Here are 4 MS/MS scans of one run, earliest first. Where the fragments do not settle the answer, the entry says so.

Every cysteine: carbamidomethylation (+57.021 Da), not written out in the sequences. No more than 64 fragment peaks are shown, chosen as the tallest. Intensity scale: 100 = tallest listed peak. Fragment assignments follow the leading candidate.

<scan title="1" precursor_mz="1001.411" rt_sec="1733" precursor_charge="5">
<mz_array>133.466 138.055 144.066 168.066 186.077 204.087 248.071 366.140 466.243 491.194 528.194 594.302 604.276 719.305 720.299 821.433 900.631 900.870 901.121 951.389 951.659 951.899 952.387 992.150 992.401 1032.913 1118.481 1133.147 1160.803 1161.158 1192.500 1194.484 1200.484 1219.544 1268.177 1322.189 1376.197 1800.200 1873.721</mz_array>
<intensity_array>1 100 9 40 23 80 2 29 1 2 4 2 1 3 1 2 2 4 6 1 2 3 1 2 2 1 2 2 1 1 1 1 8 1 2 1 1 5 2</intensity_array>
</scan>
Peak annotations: no ion series assigned
Candidates: not identified

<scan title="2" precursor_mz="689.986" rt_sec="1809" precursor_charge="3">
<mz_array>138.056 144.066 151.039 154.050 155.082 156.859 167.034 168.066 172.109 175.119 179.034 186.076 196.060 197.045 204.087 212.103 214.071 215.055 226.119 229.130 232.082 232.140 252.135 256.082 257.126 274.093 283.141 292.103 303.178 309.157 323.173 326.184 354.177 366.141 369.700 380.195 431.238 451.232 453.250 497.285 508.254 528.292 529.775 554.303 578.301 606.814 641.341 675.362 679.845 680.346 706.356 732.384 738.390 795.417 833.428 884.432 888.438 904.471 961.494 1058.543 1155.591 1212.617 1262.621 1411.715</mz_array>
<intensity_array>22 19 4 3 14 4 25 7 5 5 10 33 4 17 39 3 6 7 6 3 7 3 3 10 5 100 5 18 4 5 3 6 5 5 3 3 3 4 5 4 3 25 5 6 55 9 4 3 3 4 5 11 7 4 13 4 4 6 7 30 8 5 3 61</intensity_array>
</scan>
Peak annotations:
y1	175.119
y2	232.140
y3	303.178
y5	431.238
y6	528.292
y7	675.362
y8	732.384
y9	833.428
y10	904.471
y11	961.494
y12	1058.543
y12 2+	529.775
y13	1155.591
y13 2+	578.301
y14	1212.617
y14 2+	606.814
b4	257.126
b5	354.177
b6	451.232
b7	508.254
b9	680.346
b11	884.432
a3	172.109
a4	229.130
a5	326.184
ox HexNAc fragment	138.056
ox HexNAc fragment	144.066
ox HexNAc-2H2O	168.066
ox HexNAc-H2O	186.076
ox HexNAc	204.087
ox NeuAc-H2O	274.093
ox NeuAc	292.103
ox HexHexNAc	366.141
Y0 2+	706.356
Y0	1411.715
int. GP	155.082
int. AGP	226.119
int. GPP	252.135
int. GPPG	309.157
int. AGPP	323.173
Candidates:
#1 GAAGPPGAT(+656.23)GFPGAAGR, 90%
Modifications: O-linked sugar of composition HexNAc1Hex1NeuAc1 on T9
Molecular formula: C86H134N22O37
Theoretical neutral mass: 2066.9280 Da
Share of listed intensity explained: 79%
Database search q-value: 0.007
Organism: Mus musculus

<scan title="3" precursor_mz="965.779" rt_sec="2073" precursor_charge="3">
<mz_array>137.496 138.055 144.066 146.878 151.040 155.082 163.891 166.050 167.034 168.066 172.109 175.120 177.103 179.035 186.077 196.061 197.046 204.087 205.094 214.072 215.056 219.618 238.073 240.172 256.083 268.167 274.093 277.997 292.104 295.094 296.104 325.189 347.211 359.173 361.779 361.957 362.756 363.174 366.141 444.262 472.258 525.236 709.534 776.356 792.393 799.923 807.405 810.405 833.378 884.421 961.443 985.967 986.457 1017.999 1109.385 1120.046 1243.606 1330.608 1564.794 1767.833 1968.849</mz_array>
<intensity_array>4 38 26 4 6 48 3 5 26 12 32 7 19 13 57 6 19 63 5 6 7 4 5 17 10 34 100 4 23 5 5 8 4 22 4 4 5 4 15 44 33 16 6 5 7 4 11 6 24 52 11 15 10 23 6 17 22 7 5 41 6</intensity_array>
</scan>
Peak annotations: no ion series assigned
Candidates: no peptide assigned

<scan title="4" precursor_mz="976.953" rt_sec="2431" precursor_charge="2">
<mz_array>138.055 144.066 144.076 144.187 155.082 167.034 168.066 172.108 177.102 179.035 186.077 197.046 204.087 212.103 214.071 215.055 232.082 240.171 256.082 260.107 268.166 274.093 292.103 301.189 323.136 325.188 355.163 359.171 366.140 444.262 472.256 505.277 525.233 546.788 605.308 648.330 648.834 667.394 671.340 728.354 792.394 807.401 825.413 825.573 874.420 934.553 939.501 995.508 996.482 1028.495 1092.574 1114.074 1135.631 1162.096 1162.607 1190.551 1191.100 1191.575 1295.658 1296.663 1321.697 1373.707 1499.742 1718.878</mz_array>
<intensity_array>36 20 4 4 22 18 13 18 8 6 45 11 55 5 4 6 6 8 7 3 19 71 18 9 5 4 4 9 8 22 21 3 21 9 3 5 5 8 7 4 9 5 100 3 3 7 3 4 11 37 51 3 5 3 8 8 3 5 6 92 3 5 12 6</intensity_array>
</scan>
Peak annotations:
y3	301.189
y7	671.340
y8	728.354
y9	825.413
y11	995.508
y12	1092.574
y12 2+	546.788
b4	359.171
b5	472.256
b11	996.482
y9-H2O	807.401
b9-H2O	792.394
a2	177.102
a5	444.262
ox HexNAc fragment	138.055
ox HexNAc fragment	144.066
ox HexNAc-2H2O	168.066
ox HexNAc-H2O	186.077
ox HexNAc	204.087
ox NeuAc-H2O	274.093
ox NeuAc	292.103
ox HexHexNAc	366.140
Y0 2+	648.834
Y0	1296.663
Y1	1499.742
int. PG	155.082
int. PGL	268.166
int. GLPG	325.188
int. PGPSGE	525.233
Candidates:
#1 GFPGLPGPS(+656.23)GEPGK, 90%
Modifications: O-linked sugar of composition HexNAc1Hex1NeuAc1 on S9
Molecular formula: C84H129N17O36
Theoretical neutral mass: 1951.8786 Da
Share of listed intensity explained: 75%
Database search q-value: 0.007

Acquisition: Organism(s): Mus musculus. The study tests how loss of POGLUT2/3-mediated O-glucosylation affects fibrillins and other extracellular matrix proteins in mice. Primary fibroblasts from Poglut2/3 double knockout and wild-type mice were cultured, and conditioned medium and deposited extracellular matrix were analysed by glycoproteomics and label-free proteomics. Digestion of the proteins employed trypsin. The fragmentation method was HCD, and the measurements were made on Q Exactive.